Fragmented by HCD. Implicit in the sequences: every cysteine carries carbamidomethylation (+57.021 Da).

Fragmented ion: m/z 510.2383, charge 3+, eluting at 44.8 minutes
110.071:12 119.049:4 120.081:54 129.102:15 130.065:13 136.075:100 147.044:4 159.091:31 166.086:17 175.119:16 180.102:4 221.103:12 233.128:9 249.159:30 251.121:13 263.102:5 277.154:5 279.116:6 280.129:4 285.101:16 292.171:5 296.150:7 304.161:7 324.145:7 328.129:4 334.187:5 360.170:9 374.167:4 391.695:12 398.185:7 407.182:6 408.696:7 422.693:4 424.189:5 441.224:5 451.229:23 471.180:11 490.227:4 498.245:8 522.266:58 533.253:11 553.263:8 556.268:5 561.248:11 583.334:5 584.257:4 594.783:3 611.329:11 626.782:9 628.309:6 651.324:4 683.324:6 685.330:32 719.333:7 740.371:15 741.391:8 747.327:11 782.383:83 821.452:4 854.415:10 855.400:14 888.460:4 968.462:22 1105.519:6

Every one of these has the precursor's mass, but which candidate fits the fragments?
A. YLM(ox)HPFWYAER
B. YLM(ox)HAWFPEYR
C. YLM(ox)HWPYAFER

The answer is C.

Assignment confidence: very high, 99%
Peak annotations: {"110.071": "imm. H", "120.081": "imm. F", "136.075": "imm. Y", "159.091": "imm. W", "175.119": "y1", "249.159": "a2", "277.154": "b2", "285.101": "int(M(ox)H)", "296.150": "int(HW-CO)", "304.161": "y2", "324.145": "int(HW)", "374.167": "b5^2", "391.695": "y6^2", "398.185": "int(LM(ox)H)", "422.693": "b6^2", "424.189": "b3", "451.229": "y3", "471.180": "int(M(ox)HW)", "522.266": "y4", "533.253": "a4", "553.263": "y8^2", "561.248": "b4", "584.257": "int(HWPY)", "594.783": "y9-CH4SO^2", "626.782": "y9^2", "651.324": "y10-CH4SO^2", "683.324": "y10^2", "685.330": "y5", "719.333": "a5", "747.327": "b5", "782.383": "y6", "968.462": "y7", "1105.519": "y8"}